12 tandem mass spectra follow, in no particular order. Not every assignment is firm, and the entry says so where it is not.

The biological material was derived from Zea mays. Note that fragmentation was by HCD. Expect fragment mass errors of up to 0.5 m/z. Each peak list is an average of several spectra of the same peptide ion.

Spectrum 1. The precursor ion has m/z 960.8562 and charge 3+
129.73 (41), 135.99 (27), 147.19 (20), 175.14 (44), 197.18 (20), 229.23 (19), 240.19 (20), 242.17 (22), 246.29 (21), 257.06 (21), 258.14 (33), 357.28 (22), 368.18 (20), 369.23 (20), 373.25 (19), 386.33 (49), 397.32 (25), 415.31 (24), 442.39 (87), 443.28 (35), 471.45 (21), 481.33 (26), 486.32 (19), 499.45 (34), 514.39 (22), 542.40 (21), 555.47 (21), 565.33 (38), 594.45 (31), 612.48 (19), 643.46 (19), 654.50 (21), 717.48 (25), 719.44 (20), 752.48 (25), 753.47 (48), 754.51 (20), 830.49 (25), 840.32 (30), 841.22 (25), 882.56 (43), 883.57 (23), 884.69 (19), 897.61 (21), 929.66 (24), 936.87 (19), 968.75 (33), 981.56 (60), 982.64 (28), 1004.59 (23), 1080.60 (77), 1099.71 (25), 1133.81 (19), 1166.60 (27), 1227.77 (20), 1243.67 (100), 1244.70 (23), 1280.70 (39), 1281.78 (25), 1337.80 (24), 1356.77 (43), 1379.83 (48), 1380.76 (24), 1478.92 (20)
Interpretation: GSLAGLLPFGDANDIVLQMANEVLPVVK (fairly confident)
Peaks accounted for: 147.19 -> y1 +K, 246.29 -> y2 +V, 442.39 -> y4 +PV, 555.47 -> y5 +L, 654.50 -> y6 +V, 897.61 -> y8 +NE, 968.75 -> y9 +A, 1227.77 -> y11 +QM, 258.14 -> b3 +GSL, 386.33 -> b5 +AG, 499.45 -> b6 +L, 612.48 -> b7 +L, 229.23 -> y2-NH3, 240.19 -> b3-H2O, 368.18 -> b5-H2O, 481.33 -> b6-H2O, 594.45 -> b7-H2O, 471.45 -> a6, 882.56 -> b18-H2O(2+) or y16-H2O(2+), 1099.71 -> y10 or b12, 443.28 -> y4+i

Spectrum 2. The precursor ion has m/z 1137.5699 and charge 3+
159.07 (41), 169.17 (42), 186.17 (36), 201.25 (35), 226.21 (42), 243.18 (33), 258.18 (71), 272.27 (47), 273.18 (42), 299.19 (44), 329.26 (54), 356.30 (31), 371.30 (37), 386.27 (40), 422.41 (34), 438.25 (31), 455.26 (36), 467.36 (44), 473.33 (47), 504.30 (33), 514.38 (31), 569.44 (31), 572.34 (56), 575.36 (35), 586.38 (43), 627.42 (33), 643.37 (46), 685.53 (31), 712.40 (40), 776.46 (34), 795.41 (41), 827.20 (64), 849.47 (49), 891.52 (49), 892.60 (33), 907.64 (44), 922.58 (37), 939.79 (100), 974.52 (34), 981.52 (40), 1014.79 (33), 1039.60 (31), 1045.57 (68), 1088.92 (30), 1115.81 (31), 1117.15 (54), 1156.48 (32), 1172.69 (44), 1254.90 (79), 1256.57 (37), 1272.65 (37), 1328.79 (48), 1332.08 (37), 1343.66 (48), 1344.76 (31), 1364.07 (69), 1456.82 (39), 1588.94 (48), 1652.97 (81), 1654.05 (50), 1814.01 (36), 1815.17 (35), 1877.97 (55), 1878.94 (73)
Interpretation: ISGQEAVAFFQGANLPQPVLAQVWM(+15.99)HADQNK (leaning); ISGQEAVAFFQGANLPQPVLAQVW(+15.99)MHADQNK (doubtful)
Same sequence; the site is what is uncertain.
Peaks accounted for for the leading candidate: 504.30 -> y4, 575.36 -> y5 +A, 712.40 -> y6 +H, 1045.57 -> y8 +WM(+15.99), 1272.65 -> y10 +QV, 1343.66 -> y11 +A, 1456.82 -> y12 +L, 1652.97 -> y14 +PV, 1877.97 -> y16 +PQ, 939.79 -> y16(2+), 1088.92 -> y19(2+) +ANL, 1117.15 -> y20(2+) +G, 1254.90 -> y22(2+) +FQ, 1364.07 -> y24(2+) +AF, 201.25 -> b2 +IS, 258.18 -> b3 +G, 386.27 -> b4 +Q, 586.38 -> b6 +EA, 685.53 -> b7 +V, 243.18 -> y2-H2O, 159.07 -> imm W, 1344.76 -> y11+i, 1654.05 -> y14+i, 1878.94 -> y16+i

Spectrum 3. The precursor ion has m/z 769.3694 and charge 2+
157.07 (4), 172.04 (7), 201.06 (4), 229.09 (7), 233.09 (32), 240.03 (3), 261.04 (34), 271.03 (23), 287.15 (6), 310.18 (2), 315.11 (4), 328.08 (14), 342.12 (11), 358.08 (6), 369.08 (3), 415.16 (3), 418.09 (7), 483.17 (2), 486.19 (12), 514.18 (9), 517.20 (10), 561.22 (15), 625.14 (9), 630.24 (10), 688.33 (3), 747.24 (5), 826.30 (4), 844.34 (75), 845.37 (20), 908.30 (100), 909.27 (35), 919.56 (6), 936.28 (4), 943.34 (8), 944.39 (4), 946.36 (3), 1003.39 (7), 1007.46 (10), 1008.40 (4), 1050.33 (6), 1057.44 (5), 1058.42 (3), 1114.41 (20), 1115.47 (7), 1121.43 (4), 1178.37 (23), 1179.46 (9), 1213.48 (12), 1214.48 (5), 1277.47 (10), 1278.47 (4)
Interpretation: IFVGNVPADM(+15.99)SSER (fairly confident)
Peaks accounted for: 625.14 -> y5, 908.30 -> y8 +PAD, 1007.46 -> y9 +V, 1121.43 -> y10 +N, 561.22 -> y10(2+), 1178.37 -> y11 +G, 1277.47 -> y12 +V, 261.04 -> b2 +IF, 630.24 -> b6, 157.07 -> y1-H2O, 287.15 -> y2-NH3, 342.12 -> b3-H2O, 514.18 -> b5-NH3, 233.09 -> a2, 909.27 -> y8+i, 1008.40 -> y9+i, 1179.46 -> y11+i, 1278.47 -> y12+i

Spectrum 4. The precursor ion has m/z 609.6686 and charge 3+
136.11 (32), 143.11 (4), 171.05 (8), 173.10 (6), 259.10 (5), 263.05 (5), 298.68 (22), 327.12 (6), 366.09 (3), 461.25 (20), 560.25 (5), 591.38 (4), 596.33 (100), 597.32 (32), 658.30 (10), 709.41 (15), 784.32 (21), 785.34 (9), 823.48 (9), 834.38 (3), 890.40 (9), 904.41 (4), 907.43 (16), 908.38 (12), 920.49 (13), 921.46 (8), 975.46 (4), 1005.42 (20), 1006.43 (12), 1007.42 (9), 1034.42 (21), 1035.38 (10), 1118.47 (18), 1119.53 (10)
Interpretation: IHPLPYADPNLPVQPR (fairly confident)
Peaks accounted for: 596.33 -> y5, 298.68 -> y5(2+), 709.41 -> y6 +L, 823.48 -> y7 +N, 920.49 -> y8 +P, 461.25 -> b4, 907.43 -> b8, 1118.47 -> b10 +PN, 560.25 -> b10(2+), 136.11 -> imm Y, 597.32 -> y5+i, 908.38 -> b8+i, 921.46 -> y8+i, 1119.53 -> b10+i

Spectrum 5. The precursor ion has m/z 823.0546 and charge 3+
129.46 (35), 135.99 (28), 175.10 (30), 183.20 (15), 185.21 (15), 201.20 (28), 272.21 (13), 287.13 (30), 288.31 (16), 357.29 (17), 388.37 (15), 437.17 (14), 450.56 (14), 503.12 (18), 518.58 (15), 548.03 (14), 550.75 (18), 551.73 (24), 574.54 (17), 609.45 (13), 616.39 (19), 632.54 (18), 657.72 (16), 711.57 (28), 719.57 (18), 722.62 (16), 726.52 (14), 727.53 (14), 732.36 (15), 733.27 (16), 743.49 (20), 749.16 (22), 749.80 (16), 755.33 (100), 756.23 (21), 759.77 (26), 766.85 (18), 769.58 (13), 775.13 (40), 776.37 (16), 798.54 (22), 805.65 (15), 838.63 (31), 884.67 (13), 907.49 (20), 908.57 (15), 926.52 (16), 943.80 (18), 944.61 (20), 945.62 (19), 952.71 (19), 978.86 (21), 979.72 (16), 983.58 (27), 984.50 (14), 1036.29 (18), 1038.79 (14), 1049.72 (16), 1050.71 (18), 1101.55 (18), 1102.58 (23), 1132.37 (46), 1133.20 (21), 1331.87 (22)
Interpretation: GM(+15.99)PPLAASTMYGYQGQSHQTGLR (fairly confident); GMPPLAASTM(+15.99)YGYQGQSHQTGLR (doubtful)
Same sequence; the site is what is uncertain.
Peaks accounted for for the leading candidate: 175.10 -> y1 +R, 574.54 -> y5, 711.57 -> y6 +H, 798.54 -> y7 +S, 926.52 -> y8 +Q, 983.58 -> y9 +G, 1331.87 -> y12 +GYQ, 907.49 -> y16(2+), 978.86 -> y18(2+) +AA, 1132.37 -> y21(2+) +PPL, 755.33 -> y21(3+), 135.99 -> imm Y, 984.50 -> y9+i

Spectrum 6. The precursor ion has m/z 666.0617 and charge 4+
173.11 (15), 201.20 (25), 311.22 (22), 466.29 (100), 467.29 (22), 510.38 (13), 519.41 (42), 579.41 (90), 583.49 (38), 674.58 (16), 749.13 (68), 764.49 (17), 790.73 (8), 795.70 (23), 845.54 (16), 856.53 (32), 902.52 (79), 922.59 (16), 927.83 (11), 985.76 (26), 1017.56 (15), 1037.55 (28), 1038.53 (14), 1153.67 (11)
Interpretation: GRHDLLDDDQLETNHGQDNALER (fairly confident)
Peaks accounted for: 845.54 -> y7, 902.52 -> y8 +G, 1153.67 -> y10 +NH, 749.13 -> y13(2+) +LET, 927.83 -> y16(2+) +DDQ, 985.76 -> y17(2+) +D, 466.29 -> b4, 579.41 -> b5 +L, 922.59 -> b8 +LDD, 1037.55 -> b9 +D, 519.41 -> b9(2+), 583.49 -> b10(2+) +Q, 510.38 -> b9-H2O(2+), 467.29 -> b4+i, 1038.53 -> b9+i

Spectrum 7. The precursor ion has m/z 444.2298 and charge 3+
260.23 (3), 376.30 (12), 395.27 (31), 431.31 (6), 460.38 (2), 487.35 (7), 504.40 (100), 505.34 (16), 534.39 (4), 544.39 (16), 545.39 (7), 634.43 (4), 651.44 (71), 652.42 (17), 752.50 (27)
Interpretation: HQEALTFEVTR (fairly confident)
Peaks accounted for: 504.40 -> y4, 651.44 -> y5 +F, 752.50 -> y6 +T, 395.27 -> b3 +HQE, 487.35 -> y4-NH3, 634.43 -> y5-NH3, 505.34 -> y4+i, 652.42 -> y5+i

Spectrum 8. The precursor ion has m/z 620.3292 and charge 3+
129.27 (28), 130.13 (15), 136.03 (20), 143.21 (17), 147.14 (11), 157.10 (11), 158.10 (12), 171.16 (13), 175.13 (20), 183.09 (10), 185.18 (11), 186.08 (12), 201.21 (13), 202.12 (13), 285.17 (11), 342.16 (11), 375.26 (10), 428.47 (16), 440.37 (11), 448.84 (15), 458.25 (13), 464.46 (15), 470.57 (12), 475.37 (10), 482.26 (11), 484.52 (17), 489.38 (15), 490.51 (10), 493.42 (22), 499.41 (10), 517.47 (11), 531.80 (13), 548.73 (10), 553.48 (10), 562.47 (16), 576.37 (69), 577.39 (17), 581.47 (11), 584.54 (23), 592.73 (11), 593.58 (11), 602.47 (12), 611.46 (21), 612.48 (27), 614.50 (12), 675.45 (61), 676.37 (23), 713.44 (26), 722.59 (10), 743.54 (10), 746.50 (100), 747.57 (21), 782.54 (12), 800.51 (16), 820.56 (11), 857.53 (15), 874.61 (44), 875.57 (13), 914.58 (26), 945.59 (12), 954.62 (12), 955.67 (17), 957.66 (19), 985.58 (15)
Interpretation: GLRDGITSNAQAVSNLSR (confident)
Peaks accounted for: 175.13 -> y1 +R, 375.26 -> y3 +LS, 489.38 -> y4 +N, 576.37 -> y5 +S, 675.45 -> y6 +V, 746.50 -> y7 +A, 874.61 -> y8 +Q, 945.59 -> y9 +A, 171.16 -> b2 +GL, 499.41 -> b5 +RDG, 612.48 -> b6 +I, 713.44 -> b7 +T, 800.51 -> b8 +S, 914.58 -> b9 +N, 985.58 -> b10 +A, 493.42 -> b10(2+), 857.53 -> y8-NH3, 482.26 -> b5-NH3, 484.52 -> b10-H2O(2+), 143.21 -> a2, 614.50 -> precursor-H2O(3+), 577.39 -> y5+i, 676.37 -> y6+i, 747.57 -> y7+i, 875.57 -> y8+i

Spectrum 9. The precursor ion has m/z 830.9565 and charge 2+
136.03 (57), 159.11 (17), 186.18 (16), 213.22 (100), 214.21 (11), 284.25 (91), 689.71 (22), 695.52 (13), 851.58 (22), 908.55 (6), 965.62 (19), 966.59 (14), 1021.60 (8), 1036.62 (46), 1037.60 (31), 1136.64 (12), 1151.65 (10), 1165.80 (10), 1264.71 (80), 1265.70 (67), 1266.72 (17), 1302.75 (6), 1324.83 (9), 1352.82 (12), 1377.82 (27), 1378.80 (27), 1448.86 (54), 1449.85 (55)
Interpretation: IVAIDLADRPTWYK (fairly confident)
Peaks accounted for: 965.62 -> y7, 1036.62 -> y8 +A, 1264.71 -> y10 +DL, 1377.82 -> y11 +I, 689.71 -> y11(2+), 1448.86 -> y12 +A, 213.22 -> b2 +IV, 284.25 -> b3 +A, 1165.80 -> b11, 136.03 -> imm Y, 159.11 -> imm W, 966.59 -> y7+i, 1037.60 -> y8+i, 1265.70 -> y10+i, 1378.80 -> y11+i, 1449.85 -> y12+i

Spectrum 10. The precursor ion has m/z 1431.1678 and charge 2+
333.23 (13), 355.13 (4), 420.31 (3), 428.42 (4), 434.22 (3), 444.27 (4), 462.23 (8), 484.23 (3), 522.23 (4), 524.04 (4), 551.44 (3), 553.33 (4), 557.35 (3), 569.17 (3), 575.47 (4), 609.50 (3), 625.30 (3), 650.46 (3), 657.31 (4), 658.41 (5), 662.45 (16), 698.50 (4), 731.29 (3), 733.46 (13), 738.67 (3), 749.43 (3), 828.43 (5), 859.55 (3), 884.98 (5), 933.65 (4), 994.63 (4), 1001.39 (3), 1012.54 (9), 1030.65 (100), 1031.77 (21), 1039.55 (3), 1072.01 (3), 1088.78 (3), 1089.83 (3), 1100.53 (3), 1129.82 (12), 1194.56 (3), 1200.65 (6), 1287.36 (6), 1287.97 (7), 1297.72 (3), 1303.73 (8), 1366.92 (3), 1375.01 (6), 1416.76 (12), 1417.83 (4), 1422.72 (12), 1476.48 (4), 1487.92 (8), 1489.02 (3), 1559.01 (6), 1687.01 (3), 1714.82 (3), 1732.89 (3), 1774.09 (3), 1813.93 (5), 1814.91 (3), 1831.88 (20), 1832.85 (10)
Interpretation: KEENTENENSQAAESAVPSLASLEGEK (confident)
Peaks accounted for: 333.23 -> y3 +GEK, 462.23 -> y4 +E, 575.47 -> y5 +L, 662.45 -> y6 +S, 733.46 -> y7 +A, 933.65 -> y9 +SL, 1030.65 -> y10 +P, 1129.82 -> y11 +V, 1200.65 -> y12 +A, 1287.97 -> y13 +S, 1416.76 -> y14 +E, 1487.92 -> y15 +A, 1559.01 -> y16 +A, 1687.01 -> y17 +Q, 1774.09 -> y18 +S, 731.29 -> b6, 1303.73 -> b11, 1732.89 -> b16, 1831.88 -> b17 +V, 444.27 -> y4-H2O, 557.35 -> y5-H2O, 1012.54 -> y10-H2O, 484.23 -> b4-NH3, 828.43 -> b7-NH3, 1714.82 -> b16-H2O, 1813.93 -> b17-H2O, 1031.77 -> y10+i, 1417.83 -> y14+i, 1489.02 -> y15+i, 1832.85 -> b17+i

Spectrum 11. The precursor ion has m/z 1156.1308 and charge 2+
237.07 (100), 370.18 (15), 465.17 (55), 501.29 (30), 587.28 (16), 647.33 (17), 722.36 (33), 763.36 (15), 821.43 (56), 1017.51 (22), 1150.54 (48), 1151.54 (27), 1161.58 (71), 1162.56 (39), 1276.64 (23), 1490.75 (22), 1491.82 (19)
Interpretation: HVLDVTGVTIDPTSLFDIQIK (fairly confident)
Peaks accounted for: 501.29 -> y4, 763.36 -> y6 +FD, 1161.58 -> y10, 1276.64 -> y11 +D, 1490.75 -> y13 +TI, 237.07 -> b2 +HV, 465.17 -> b4 +LD, 722.36 -> b7 +VTG, 821.43 -> b8 +V, 1150.54 -> b11 +TID, 370.18 -> y3-H2O, 647.33 -> b6-H2O, 1017.51 -> b10-H2O, 1151.54 -> b11+i, 1162.56 -> y10+i, 1491.82 -> y13+i

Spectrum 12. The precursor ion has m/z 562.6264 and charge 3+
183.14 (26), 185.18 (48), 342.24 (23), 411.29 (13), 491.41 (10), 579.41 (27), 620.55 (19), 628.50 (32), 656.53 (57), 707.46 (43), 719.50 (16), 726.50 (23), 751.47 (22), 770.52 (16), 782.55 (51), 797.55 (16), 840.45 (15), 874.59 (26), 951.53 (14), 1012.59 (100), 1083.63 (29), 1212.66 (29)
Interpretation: FNLVEAPAHQSTFPK (confident)
Peaks accounted for: 579.41 -> y5, 707.46 -> y6 +Q, 1012.59 -> y9 +PAH, 1083.63 -> y10 +A, 1212.66 -> y11 +E, 656.53 -> y12(2+) +V, 951.53 -> a9